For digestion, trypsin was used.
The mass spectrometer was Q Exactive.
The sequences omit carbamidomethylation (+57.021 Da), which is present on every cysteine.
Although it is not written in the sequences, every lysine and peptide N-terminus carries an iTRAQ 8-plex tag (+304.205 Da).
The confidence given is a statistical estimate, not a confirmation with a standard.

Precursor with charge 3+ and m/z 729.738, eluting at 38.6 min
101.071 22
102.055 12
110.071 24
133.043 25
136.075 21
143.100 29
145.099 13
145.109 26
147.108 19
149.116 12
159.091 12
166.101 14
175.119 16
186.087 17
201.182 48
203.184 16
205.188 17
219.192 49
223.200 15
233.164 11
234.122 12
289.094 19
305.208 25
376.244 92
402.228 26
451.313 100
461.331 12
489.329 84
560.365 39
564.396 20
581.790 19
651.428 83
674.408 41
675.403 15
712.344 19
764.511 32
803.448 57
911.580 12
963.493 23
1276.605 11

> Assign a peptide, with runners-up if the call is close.
AIANECQANFISIK
ID confidence: high, 99%

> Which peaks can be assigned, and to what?
y1 (451.313), y2 (564.396), y3 (651.428), y4 (764.511), y5 (911.580), b1 (376.244), b2 (489.329), b3 (560.365), b4 (674.408), b5 (803.448), b9 (1276.605), a2 (461.331), AN internal (186.087), CQ internal (289.094), Q immonium (101.071), E immonium (102.055), C(cam) immonium (133.043), cleaved tag (305.208)

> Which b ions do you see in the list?
b1, b2, b3, b4, b5 and b9.